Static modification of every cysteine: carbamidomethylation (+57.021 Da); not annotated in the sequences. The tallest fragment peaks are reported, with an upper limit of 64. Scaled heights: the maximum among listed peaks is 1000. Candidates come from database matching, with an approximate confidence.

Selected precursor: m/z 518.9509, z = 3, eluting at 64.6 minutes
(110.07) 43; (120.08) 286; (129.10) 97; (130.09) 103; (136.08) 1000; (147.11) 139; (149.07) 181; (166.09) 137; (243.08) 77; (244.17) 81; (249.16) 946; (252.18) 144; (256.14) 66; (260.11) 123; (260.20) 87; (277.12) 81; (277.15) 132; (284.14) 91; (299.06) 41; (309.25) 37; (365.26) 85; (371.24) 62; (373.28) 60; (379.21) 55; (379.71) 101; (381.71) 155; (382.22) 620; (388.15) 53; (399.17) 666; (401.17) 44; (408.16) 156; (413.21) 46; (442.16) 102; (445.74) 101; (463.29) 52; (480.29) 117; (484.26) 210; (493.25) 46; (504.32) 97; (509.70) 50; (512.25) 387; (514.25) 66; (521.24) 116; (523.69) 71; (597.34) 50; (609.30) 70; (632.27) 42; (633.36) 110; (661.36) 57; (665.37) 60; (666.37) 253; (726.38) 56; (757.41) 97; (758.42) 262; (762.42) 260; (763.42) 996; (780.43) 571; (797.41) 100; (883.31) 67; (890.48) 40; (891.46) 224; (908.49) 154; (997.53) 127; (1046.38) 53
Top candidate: TTELISLAEALHEK [0.90]
Modifications: none; Molecular formula: C68H115N17O24; Monoisotopic mass: 1553.8301 Da; Mass error: +0.5 ppm; Bonds covered: 6 of 13; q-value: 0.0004
Annotated peaks: 110.07 imm. H | 129.10 y1-H2O | 130.09 y1-NH3 | 147.11 y1 | 413.21 y3 | 597.34 y5 | 726.38 y6 | 797.41 y7 | 997.53 y9

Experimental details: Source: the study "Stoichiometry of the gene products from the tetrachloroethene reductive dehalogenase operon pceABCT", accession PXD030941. The peptides come from proteins digested with trypsin. Acquired on Orbitrap Exploris 480.